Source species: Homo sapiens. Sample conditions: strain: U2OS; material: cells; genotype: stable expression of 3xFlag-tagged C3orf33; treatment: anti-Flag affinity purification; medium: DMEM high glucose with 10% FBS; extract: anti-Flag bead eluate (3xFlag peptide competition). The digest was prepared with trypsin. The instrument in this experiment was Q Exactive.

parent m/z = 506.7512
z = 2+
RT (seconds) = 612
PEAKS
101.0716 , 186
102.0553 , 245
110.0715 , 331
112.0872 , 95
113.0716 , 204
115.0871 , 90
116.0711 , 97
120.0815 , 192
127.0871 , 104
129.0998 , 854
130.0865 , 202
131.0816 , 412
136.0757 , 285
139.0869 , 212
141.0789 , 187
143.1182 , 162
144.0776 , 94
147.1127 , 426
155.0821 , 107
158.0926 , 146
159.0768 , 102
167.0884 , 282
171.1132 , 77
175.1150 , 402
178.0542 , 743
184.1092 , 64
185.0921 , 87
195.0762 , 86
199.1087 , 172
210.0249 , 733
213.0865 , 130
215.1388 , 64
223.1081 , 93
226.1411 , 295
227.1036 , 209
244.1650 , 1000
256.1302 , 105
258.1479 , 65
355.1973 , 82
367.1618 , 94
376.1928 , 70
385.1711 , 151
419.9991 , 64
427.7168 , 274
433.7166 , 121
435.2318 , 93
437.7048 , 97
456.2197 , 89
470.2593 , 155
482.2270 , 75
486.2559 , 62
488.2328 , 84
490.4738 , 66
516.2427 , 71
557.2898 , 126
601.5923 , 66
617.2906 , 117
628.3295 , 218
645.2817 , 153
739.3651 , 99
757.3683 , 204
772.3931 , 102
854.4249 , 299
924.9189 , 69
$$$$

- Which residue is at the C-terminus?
  Lysine (K).

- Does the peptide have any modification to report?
  Yes, list carbamidomethylation on the N-terminus.

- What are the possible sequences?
  * [+57.0215]-TPEASPEPK [85%]

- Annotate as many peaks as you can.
  244.1650,y2
147.1127,y1
131.0816,a1
854.4249,y8
427.7168,y8++
102.0553,imm(E)
628.3295,y6
757.3683,y7
130.0865,y1-NH3
470.2593,y4
385.1711,b3
557.2898,y5
256.1302,b2
159.0768,b1
739.3651,y7-H2O
367.1618,b3-H2O
355.1973,y3-H2O
482.2270,internal PEASP

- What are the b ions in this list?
  b1, b2 and b3.

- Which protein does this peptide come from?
  26S proteasome non-ATPase regulatory subunit 1 (PSMD1, Q99460), residues 311 to 319.